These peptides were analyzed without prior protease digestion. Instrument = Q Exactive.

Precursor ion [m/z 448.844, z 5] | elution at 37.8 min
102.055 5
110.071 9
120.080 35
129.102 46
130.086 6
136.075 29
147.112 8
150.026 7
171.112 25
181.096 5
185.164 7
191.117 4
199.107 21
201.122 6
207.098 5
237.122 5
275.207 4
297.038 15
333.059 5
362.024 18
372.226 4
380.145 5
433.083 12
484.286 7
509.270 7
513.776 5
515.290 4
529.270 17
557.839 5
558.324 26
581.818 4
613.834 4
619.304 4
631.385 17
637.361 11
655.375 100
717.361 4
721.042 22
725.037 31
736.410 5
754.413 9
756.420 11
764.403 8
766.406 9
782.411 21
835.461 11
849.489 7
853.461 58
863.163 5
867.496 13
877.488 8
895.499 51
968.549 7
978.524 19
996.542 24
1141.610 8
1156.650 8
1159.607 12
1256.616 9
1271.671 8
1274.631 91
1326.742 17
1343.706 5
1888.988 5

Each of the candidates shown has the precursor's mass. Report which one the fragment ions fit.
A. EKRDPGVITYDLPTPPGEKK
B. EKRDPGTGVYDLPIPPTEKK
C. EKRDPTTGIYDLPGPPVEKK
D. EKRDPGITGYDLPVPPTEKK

Candidate A. b and y ion matches: 11 for A, 3 for B, 3 for C and 4 for D.

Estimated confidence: 99%
Peak identities: 102.06 = a1 | 129.10 = y1-18 | 130.09 = y1-17 | 136.08 = imm Y | 147.11 = y1 | 171.11 = internal PT-28 | 181.10 = internal PT-18 | 199.11 = internal PT | 275.21 = y2 | 380.15 = internal TYD | 509.27 = internal PPGEK | 529.27 = b4 | 558.32 = y5 | 637.36 = y6-18 | 655.38 = y6 | 754.41 = a7 | 756.42 = y7 | 764.40 = b7-18 | 782.41 = b7 | 835.46 = y8-18 | 867.50 = a8 | 877.49 = b8-18 | 895.50 = b8 | 968.55 = a9 | 978.52 = b9-18 | 996.54 = b9 | 1159.61 = b10 | 1256.62 = b11-18 | 1274.63 = b11